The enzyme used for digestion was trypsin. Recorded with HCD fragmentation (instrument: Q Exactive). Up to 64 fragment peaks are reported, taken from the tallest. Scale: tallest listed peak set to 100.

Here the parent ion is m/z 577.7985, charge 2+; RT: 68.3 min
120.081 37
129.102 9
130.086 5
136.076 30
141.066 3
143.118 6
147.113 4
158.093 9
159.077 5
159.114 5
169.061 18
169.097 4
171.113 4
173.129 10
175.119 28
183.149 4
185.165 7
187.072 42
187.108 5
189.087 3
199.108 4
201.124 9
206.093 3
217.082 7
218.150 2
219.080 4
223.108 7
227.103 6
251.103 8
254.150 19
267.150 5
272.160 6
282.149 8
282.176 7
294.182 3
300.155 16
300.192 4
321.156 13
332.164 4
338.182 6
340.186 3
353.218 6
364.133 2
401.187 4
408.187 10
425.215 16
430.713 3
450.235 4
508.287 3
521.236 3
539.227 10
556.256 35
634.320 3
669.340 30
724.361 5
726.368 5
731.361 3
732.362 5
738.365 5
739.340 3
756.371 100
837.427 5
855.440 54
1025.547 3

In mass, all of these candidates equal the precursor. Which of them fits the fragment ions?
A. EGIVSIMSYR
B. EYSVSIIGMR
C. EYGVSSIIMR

A, sequence EGIVSIMSYR. Looking at matched b and y ions, we get 10 for A, 2 for B and 2 for C.

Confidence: 99%
Matched peaks: {"136.076": "immonium Y", "143.118": "GI-CO internal", "158.093": "y1-NH3", "159.077": "a2", "159.114": "VS-CO internal", "169.061": "b2-H2O", "169.097": "VS-H2O internal", "171.113": "GI internal", "173.129": "SI-CO internal", "175.119": "y1", "187.072": "b2", "187.108": "VS internal", "201.124": "SI internal", "219.080": "MS internal", "223.108": "SY-CO internal", "251.103": "SY internal", "272.160": "a3", "300.155": "b3", "300.192": "IVS internal", "321.156": "y2-NH3", "332.164": "SIM internal", "338.182": "y2", "408.187": "y3-NH3", "425.215": "y3", "539.227": "y4-NH3", "556.256": "y4", "669.340": "y5", "738.365": "y6-H2O", "739.340": "y6-NH3", "756.371": "y6", "837.427": "y7-H2O", "855.440": "y7", "1025.547": "y9"}